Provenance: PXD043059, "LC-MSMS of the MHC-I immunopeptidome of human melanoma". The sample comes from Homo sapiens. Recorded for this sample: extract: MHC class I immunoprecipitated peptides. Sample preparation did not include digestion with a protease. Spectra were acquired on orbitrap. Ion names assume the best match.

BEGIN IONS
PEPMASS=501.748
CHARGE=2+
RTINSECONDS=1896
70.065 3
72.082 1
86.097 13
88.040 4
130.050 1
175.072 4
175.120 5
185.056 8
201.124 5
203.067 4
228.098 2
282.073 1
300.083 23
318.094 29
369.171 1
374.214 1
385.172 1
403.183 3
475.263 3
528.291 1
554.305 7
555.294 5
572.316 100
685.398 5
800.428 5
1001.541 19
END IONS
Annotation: 175.120 = y1, 374.214 = y3, 475.263 = y4, 572.316 = y5, 685.398 = y6, 800.428 = y7, 203.067 = b2, 318.094 = b3, 554.305 = y5-H2O, 555.294 = y5-NH3, 185.056 = b2-H2O, 300.083 = b3-H2O, 88.040 = a1, 175.072 = a2, 70.065 = Imm-P, 86.097 = Imm-L/I
Top hit: DSDIPTAQR
Conf.: very high
Modified residues: none
Monoisotopic mass: 1001.4778 Da
Matched intensity: 86%
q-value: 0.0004
Protein match: C-Jun-amino-terminal kinase-interacting protein 4 (SPAG9, O60271)
Position in protein: 492-500
Protein's organism: Homo sapiens
Residues the ladder does not order: D1-S2, A7-Q8